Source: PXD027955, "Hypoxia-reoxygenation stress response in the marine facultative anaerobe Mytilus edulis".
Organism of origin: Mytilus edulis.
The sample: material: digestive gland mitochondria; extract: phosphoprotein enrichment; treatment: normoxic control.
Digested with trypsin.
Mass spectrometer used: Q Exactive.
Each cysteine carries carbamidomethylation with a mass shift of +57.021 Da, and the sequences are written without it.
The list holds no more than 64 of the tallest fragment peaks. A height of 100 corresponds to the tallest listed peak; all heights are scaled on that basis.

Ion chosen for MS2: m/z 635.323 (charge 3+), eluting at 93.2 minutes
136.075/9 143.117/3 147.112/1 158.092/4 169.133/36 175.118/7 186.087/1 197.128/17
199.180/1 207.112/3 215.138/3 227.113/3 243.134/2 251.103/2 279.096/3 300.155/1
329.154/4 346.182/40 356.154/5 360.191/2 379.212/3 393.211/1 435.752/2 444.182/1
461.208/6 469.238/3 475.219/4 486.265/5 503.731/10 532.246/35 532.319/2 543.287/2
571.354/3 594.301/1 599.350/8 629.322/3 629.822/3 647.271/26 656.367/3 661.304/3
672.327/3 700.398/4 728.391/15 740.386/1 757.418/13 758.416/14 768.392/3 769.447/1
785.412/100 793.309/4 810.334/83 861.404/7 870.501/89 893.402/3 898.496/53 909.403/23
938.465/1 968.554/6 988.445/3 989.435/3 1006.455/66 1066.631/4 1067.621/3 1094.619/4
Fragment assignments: y1 +R 175.118; y3 +GN 346.182; y4 +D 461.208; y5 +A 532.246; y6 +D 647.271; y7 +Y 810.334; y8 +V 909.403; y9 +P 1006.455; y9(2+) 503.731; b4 486.265; b5 +L 599.350; b6 +E 728.391; b7 +G 785.412; b7(2+) 393.211; b8 +I 898.496; b10 +PV 1094.619; y1-NH3 158.092; y3-NH3 329.154; y4-NH3 444.182; y7-NH3 793.309; y9-H2O 988.445; y9-NH3 989.435; b2-NH3 227.113; b3-NH3 356.154; b4-NH3 469.238; b7-NH3 768.392; a5 571.354; a6 700.398; a7 757.418; a8 870.501; parent-H2O(3+) 629.322; internal-PV-CO 169.133; internal-PV 197.128; internal-EL-CO 215.138; internal-EL 243.134; internal-YD-CO 251.103; internal-YD 279.096; internal-LEG 300.155; internal-PVY 360.191; internal-PVYD 475.219; imm. Y 136.075
Candidate: SRELLEGIPVYDADGNR, near certain, 99%
Elemental formula: C81H130N24O29 | Explained intensity: 91% | Bond coverage: 12 of 16 | Protein match: Sidoreflexin (MEDL_59934, A0A8S3UQR7) | Residues: 185-201 | Species: Mytilus edulis | Precursor neutral mass: 1902.947 Da | Residues whose order the peaks leave open: S1-L4, G15-N16